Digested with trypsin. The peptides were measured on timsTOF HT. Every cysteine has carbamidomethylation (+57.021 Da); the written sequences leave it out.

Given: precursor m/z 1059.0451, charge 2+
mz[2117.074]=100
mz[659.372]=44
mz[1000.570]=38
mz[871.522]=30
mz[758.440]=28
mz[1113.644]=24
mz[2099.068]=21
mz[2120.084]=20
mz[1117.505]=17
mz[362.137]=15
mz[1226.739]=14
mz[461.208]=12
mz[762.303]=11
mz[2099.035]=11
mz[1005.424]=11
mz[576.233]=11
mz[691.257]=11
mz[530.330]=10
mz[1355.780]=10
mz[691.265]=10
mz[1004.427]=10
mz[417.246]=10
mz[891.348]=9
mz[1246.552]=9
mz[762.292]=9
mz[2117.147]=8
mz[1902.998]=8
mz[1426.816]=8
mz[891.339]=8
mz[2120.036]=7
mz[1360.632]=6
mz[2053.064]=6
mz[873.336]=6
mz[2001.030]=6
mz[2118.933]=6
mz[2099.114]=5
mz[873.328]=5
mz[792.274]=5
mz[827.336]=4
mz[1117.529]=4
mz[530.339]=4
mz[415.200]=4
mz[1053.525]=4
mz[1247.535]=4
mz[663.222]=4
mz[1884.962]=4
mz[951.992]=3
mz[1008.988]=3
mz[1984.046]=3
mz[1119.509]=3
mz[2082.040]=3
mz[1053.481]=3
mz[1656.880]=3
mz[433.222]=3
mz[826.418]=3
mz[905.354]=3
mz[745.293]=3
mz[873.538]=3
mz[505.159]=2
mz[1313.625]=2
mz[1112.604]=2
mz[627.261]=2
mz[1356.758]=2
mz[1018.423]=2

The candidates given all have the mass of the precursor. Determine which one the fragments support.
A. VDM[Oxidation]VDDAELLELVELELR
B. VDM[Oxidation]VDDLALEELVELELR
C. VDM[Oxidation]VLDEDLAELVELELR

It is A, VDM[Oxidation]VDDAELLELVELELR.

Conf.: 99%
Assigned peaks: 417.246 is y3, 530.330 is y4, 659.372 is y5, 758.440 is y6, 871.522 is y7, 1000.570 is y8, 1113.644 is y9, 1226.739 is y10, 1355.780 is y11, 1426.816 is y12, 1656.880 is y14, 1902.998 is y16, 951.992 is y16^2, 362.137 is b3, 461.208 is b4, 576.233 is b5, 691.257 is b6, 762.292 is b7, 891.339 is b8, 1004.427 is b9, 1117.505 is b10, 1246.552 is b11, 1884.962 is y16-H2O, 627.261 is b6-CH4SO, 873.328 is b8-H2O, 2117.074 is prec, 1005.424 is b9 isotope